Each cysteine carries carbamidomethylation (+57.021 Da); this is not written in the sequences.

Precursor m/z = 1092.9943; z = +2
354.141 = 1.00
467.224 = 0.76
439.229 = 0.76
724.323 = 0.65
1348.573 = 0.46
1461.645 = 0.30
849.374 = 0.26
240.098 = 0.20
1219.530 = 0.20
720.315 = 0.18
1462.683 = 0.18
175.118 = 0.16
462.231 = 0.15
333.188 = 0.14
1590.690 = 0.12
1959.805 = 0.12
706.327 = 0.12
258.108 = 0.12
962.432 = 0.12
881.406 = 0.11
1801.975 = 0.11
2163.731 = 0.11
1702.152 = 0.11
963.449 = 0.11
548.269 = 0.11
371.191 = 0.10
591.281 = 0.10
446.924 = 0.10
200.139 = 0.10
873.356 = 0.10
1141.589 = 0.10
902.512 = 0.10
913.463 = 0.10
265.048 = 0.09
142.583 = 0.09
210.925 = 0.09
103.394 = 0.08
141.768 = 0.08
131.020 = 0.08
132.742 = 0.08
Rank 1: [-17.0265]-QQNIQELEEQLEEEESAR - near certain
Formula: C89H141N25O39
Calculated monoisotopic mass: 2183.9818 Da
Error: -3.6 ppm
Share of listed intensity explained: 73%
Source protein: Myosin-9 (MYH9, P35579)
Protein's organism: Homo sapiens
Measured neutral mass: 2183.974 Da
Order not shown by the fragments: Q1-Q2, E9-Q10, S16-A17
Interpreted peaks:
354.141 = 1.00 b3
467.224 = 0.76 b4
439.229 = 0.76 a4
724.323 = 0.65 b6
1348.573 = 0.46 y11
1461.645 = 0.30 y12
849.374 = 0.26 y7
240.098 = 0.20 b2
1219.530 = 0.20 y10
720.315 = 0.18 y6
1462.683 = 0.18 n/a
175.118 = 0.16 y1
462.231 = 0.15 y4
333.188 = 0.14 y3
1590.690 = 0.12 y13
1959.805 = 0.12 n/a
706.327 = 0.12 b6-H2O
258.108 = 0.12 internal QE
962.432 = 0.12 y8
881.406 = 0.11 n/a
1801.975 = 0.11 n/a
2163.731 = 0.11 n/a
1702.152 = 0.11 n/a
963.449 = 0.11 n/a
548.269 = 0.11 n/a
371.191 = 0.10 internal IQE
591.281 = 0.10 y5
446.924 = 0.10 n/a
200.139 = 0.10 n/a
873.356 = 0.10 n/a
1141.589 = 0.10 n/a
902.512 = 0.10 n/a
913.463 = 0.10 n/a
265.048 = 0.09 n/a
142.583 = 0.09 n/a
210.925 = 0.09 n/a
103.394 = 0.08 n/a
141.768 = 0.08 n/a
131.020 = 0.08 n/a
132.742 = 0.08 n/a

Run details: The specimen is from Homo sapiens. Which fragmentation method? HCD.